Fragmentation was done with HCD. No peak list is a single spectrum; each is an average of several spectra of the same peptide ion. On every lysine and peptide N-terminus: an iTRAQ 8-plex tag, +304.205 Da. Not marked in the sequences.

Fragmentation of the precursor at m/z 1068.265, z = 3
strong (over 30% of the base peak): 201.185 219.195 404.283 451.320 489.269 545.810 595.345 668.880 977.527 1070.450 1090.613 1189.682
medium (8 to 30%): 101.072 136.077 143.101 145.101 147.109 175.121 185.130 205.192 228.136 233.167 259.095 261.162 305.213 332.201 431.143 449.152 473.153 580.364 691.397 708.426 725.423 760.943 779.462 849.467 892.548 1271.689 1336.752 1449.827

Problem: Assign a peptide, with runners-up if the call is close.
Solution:
  VTNTEQLVFIAALNISYELAQEK (prob. 99%)

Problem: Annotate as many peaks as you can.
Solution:
  451.320 y1
  580.364 y2
  708.426 y3
  779.462 y4
  892.548 y5
  1271.689 y8
  404.283 b1
  849.467 b5
  977.527 b6
  1090.613 b7
  1189.682 b8
  1336.752 b9
  1449.827 b10
  691.397 y3-NH3
  332.201 internal FIA
  101.072 imm. Q
  136.077 imm. Y
  305.213 tag ion

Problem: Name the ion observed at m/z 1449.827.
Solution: The annotation at m/z 1449.827 is b10, which stands for the first 10 residues (VTNTEQLVFI), charge 1+.